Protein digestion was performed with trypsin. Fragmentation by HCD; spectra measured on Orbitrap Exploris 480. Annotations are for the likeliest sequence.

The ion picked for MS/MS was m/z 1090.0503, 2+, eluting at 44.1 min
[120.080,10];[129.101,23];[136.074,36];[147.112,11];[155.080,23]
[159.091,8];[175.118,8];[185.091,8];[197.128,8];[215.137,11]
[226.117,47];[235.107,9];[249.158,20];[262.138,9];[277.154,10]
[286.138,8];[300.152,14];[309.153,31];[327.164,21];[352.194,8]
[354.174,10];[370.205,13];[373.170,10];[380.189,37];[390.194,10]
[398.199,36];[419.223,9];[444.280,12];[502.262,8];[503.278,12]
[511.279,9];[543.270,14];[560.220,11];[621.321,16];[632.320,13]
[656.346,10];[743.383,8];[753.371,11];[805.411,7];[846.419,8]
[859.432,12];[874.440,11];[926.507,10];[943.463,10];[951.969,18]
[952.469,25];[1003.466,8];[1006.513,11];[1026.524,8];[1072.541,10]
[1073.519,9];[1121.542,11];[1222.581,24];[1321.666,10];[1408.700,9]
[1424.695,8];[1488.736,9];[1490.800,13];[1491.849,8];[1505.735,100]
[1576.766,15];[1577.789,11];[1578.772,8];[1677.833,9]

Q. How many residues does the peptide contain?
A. Its length is 20 residues.

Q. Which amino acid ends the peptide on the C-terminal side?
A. That is lysine (K).

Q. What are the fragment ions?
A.
147.112,y1 +K
262.138,y2 +D
390.194,y3 +Q
503.278,y4 +I
632.320,y5 +E
859.432,y7 +NL
1006.513,y8 +F
1121.542,y9 +D
1222.581,y10 +T
1321.666,y11 +V
1408.700,y12 +S
1505.735,y13 +P
753.371,y13++
1576.766,y14 +A
1677.833,y15 +T
951.969,y18++ +PGA
277.154,b2 +IY
502.262,b5 +PGA
129.101,y1-H2O
373.170,y3-NH3
943.463,y18-NH3++
656.346,b7-H2O
249.158,a2
155.080,int PG
185.091,int PS
226.117,int PGA
327.164,int PGAT
398.199,int PGATA
120.080,imm(F)
136.074,imm(Y)
952.469,y18++ iso1

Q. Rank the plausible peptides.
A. IYPGATAPSVTDFNLEIQDK 99%

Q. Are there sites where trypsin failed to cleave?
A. The peptide contains none.

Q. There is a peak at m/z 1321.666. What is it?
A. m/z 1321.666 is identified as y11, representing the last 11 residues (VTDFNLEIQDK), charge 1+.